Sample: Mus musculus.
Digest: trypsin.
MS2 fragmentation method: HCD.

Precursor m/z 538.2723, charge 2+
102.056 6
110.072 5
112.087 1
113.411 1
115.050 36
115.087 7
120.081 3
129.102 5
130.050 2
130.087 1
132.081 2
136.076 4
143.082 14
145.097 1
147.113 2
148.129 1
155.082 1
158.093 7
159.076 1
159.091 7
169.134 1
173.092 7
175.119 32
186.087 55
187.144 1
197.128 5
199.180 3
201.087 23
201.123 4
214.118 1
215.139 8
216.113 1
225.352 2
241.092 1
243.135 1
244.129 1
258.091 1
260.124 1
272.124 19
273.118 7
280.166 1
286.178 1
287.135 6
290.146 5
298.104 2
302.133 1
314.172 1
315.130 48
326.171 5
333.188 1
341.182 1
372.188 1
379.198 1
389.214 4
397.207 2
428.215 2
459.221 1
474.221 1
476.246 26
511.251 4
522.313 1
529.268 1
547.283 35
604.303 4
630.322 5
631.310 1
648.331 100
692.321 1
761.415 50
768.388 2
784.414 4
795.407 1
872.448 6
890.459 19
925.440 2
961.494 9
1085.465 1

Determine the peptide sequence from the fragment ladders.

With m/z 538.2723 and charge 2+, the precursor has a neutral mass of 1074.530 Da.

Series: y; read from: C-terminus; start: water plus a proton (19.018):
y1 175.119: +156.101 = R
y2 290.146: +115.027 = D
y3 389.214: +99.068 = V
y4 476.246: +87.032 = S
y5 547.283: +71.037 = A
y6 648.331: +101.048 = T
y7 761.415: +113.084 = L/I
y8 890.459: +129.044 = E
y9 961.494: +71.035 = A
How far from the last y ion to MH+? 114.04 = maybe N, or G + G

From the N-terminus, the b series, with one proton (1.007) as its origin:
b 115.050: +114.043 = maybe N, or G + G
b 186.087: +71.037 = A
b 315.130: +129.043 = E
b 428.215: +113.085 = L/I

Putting the steps together: [114.043 Da]AELTASVDR. This is not a full sequence. L = Leu or Ile.

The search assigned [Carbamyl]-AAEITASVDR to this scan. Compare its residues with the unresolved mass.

[Carbamyl]-A accounts for the 114.043 gap (calc. 114.043).
The whole peptide comes to 1074.531 Da, against 1074.530 measured.

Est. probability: 0.90
Interpreted peaks: 102.056 [imm(E)]; 112.087 [imm(R-NH3)]; 115.050 [b1]; 145.097 [int TA-CO]; 155.082 [int TA-H2O]; 158.093 [a2]; 159.076 [int AS]; 173.092 [int TA]; 175.119 [y1]; 186.087 [b2]; 187.144 [int IT-CO]; 197.128 [int IT-H2O]; 201.087 [int AE]; 215.139 [int IT]; 243.135 [int EI]; 260.124 [int TAS]; 273.118 [y2-NH3]; 286.178 [int ITA]; 287.135 [a3]; 290.146 [y2]; 302.133 [int SVD]; 314.172 [int AEI]; 315.130 [b3]; 372.188 [y3-NH3]; 389.214 [y3]; 428.215 [b4]; 459.221 [y4-NH3]; 476.246 [y4]; 511.251 [b5-H2O]; 547.283 [y5]; 630.322 [y6-H2O]; 631.310 [y6-NH3]; 648.331 [y6]; 761.415 [y7]; 768.388 [b8-H2O]; 872.448 [y8-H2O]; 890.459 [y8]; 961.494 [y9]